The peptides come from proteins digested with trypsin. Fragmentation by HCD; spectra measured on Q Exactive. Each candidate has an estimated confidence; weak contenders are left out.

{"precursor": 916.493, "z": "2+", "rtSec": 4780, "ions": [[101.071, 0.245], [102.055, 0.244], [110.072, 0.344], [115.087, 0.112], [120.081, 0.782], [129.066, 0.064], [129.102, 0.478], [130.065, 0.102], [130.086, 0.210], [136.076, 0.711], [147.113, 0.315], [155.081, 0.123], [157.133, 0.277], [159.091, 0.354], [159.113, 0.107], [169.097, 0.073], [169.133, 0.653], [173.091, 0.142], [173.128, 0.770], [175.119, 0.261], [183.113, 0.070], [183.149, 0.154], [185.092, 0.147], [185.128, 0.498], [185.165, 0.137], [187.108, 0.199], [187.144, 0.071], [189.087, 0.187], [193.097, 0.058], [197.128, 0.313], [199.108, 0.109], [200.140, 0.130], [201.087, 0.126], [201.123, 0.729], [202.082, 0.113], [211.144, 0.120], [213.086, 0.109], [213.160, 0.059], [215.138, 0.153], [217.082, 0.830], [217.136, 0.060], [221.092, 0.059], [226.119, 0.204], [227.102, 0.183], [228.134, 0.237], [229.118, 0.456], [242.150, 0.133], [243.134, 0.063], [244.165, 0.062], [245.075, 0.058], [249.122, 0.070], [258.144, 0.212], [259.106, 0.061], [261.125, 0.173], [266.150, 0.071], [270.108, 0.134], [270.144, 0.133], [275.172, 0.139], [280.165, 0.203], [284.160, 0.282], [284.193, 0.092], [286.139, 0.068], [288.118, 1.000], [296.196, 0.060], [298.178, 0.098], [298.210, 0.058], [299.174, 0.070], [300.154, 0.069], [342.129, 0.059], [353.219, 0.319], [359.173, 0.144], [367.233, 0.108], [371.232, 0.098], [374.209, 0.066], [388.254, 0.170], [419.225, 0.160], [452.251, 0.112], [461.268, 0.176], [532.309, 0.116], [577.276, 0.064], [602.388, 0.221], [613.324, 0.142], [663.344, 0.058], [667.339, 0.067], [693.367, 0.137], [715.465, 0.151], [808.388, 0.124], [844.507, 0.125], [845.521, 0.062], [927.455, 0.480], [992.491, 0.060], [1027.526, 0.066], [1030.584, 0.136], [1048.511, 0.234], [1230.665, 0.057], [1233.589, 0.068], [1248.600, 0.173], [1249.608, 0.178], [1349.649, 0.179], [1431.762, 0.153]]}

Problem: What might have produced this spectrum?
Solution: SEAINSSLWEITLLQK
Estimated confidence: 0.99

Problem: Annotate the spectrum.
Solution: 101.071 (Q immonium) | 102.055 (E immonium) | 129.102 (y1-H2O) | 130.086 (y1-NH3) | 147.113 (y1) | 159.091 (W immonium) | 189.087 (a2) | 217.082 (b2) | 258.144 (y2-NH3) | 270.108 (b3-H2O) | 275.172 (y2) | 288.118 (b3) | 371.232 (y3-NH3) | 388.254 (y3) | 602.388 (y5) | 715.465 (y6) | 844.507 (y7) | 1030.584 (y8) | 1431.762 (y12)

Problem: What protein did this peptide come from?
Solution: LD21615p (Dmel\CG2875, Q9W4R1), residues 410 to 425.

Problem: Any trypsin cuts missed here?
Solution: The peptide contains none.

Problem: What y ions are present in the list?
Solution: y1, y2, y3, y5, y6, y7, y8 and y12.

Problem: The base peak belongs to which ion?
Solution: m/z 288.118 is due to b3, that is, the first 3 residues (SEA), charge 1+.